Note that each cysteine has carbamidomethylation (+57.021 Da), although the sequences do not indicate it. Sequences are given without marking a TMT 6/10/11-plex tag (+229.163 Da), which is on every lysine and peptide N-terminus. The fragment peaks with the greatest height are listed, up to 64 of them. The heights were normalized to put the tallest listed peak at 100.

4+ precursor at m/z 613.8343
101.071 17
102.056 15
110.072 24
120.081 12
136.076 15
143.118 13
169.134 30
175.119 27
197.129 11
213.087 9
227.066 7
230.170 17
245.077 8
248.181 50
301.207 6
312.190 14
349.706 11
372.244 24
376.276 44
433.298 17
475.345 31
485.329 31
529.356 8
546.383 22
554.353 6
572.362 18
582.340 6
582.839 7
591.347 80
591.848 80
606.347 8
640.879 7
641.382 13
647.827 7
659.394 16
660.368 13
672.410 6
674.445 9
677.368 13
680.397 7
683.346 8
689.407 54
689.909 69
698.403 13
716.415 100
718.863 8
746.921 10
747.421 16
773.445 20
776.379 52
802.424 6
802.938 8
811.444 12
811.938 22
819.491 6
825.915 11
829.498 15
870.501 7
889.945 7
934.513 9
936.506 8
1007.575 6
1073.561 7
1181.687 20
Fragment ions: imm(Q) = 101.07 | imm(E) = 102.06 | imm(H) = 110.07 | whole tag = 230.17 | b1 = 301.21 | y1 = 376.28 | y2 = 475.35 | y3-NH3 = 529.36 | y3 = 546.38 | b9^2+ = 647.83 | y4 = 674.45 | b10^2+ = 683.35 | b11^2+ = 718.86 | b12^2+ = 776.38 | b13^2+ = 825.92 | b14^2+ = 889.95
Shortlist:
#1 ALEEEIENHAADVQQAVK (high)
Modified residues: only the fixed ones
Protein match: Microtubule-actin cross-linking factor 1 (Macf1, D3ZHV2)
Neutral mass: 2451.308 Da
Order taken from the database: L2-H9

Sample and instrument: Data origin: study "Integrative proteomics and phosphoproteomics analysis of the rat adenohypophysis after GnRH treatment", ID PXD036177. Organism of origin: Rattus norvegicus. Sample details: material: adenohypophysis; multiplexed conditions: negative control and GnRH (gonadorelin) treated. The digest was prepared with trypsin. The spectra come from Q Exactive HF, and fragmentation was by HCD.